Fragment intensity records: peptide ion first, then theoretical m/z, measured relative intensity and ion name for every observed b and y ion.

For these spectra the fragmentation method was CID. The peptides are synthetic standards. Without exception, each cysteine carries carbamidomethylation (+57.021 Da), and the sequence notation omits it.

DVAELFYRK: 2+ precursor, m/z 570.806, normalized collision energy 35
215.103 24 b2
286.140 17 b3
303.214 6 y2
363.719 10 y5²⁺
415.182 22 b4
428.240 12 y6²⁺
463.758 100 y7²⁺
466.277 27 y3
497.753 3 b8²⁺
513.293 39 y8²⁺
528.266 9 b5
613.346 69 y4
675.335 4 b6
726.430 65 y5
838.398 2 b7
855.472 29 y6
926.509 37 y7
994.499 11 b8

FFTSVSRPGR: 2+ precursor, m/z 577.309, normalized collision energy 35
175.119 23 y1
232.140 2 y2
286.667 8 y5²⁺
295.144 50 b2
329.193 100 y3
336.201 12 y6²⁺
379.717 29 y7²⁺
396.192 25 b3
413.216 6 b7²⁺
430.241 83 y8²⁺
461.743 6 b8²⁺
483.224 8 b4
485.294 19 y4
490.253 6 b9²⁺
503.775 67 y9²⁺
572.326 6 y5
582.292 4 b5
669.324 4 b6
671.395 21 y6
758.427 27 y7
825.425 92 b7
859.474 44 y8
979.500 33 b9
1006.543 4 y9

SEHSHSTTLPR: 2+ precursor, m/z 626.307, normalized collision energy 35
272.172 14 y2
354.141 14 b3
385.256 7 y3
406.225 4 y7²⁺
441.173 16 b4
449.741 4 y8²⁺
486.303 11 y4
518.270 100 y9²⁺
578.232 21 b5
582.791 6 y10²⁺
587.351 23 y5
665.264 12 b6
674.383 57 y6
766.311 3 b7
811.442 65 y7
867.359 2 b8
898.474 65 y8
980.443 14 b9
1035.533 3 y9
1077.496 1 b10

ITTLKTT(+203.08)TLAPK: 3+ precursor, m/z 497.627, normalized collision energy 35
215.139 15 b2
244.166 1 y2
315.203 1 y3
529.334 1 y5
531.806 3 y8²⁺
588.348 8 y9²⁺
588.840 2 b9²⁺
638.872 100 y10²⁺
689.395 16 y11²⁺

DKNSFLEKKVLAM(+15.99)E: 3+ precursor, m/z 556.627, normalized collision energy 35
244.129 9 b2
295.096 15 y2
353.182 3 b6²⁺
358.172 6 b3
366.133 15 y3
417.703 15 b7²⁺
445.204 6 b4
479.217 9 y4
482.263 12 y8²⁺
538.805 41 y9²⁺
578.285 6 y5
592.273 15 b5
595.332 24 b10²⁺
612.339 9 y10²⁺
651.874 26 b11²⁺
655.855 29 y11²⁺
687.393 68 b12²⁺
705.357 15 b6
706.380 15 y6
712.876 100 y12²⁺
760.911 56 b13²⁺
776.924 3 y13²⁺
834.475 21 y7
963.518 6 y8

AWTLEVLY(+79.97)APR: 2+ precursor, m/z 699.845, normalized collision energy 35
258.124 6 b2
272.172 20 y2
343.209 29 y3
359.171 8 b3
472.255 5 b4
571.286 10 y9²⁺
586.238 100 y4
601.298 20 b5
664.326 8 y10²⁺
798.391 51 y6
813.451 44 b7
927.434 26 y7
1040.518 14 y8
1056.480 29 b8
1127.517 27 b9
1141.565 16 y9
1224.570 2 b10

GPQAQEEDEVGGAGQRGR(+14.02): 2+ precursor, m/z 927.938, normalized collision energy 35
283.140 3 b3
354.177 6 b4
402.257 3 y3
436.246 3 y9²⁺
482.236 4 b5
500.768 17 y10²⁺
530.316 1 y4
558.281 7 y11²⁺
587.337 3 y5
611.278 4 b6
622.803 9 y12²⁺
658.374 5 y6
687.324 3 y13²⁺
715.396 7 y7
740.321 6 b7
751.353 3 y14²⁺
772.417 10 y8
786.872 29 y15²⁺
805.364 2 b16²⁺
850.901 5 y16²⁺
855.348 41 b8
871.486 27 y9
899.427 14 y17²⁺
984.391 12 b9
1000.528 100 y10
1083.459 4 b10
1115.555 13 y11
1244.598 10 y12
1268.539 1 b13
1325.560 2 b14
1572.736 1 y15
1609.720 5 b16
1666.742 6 b17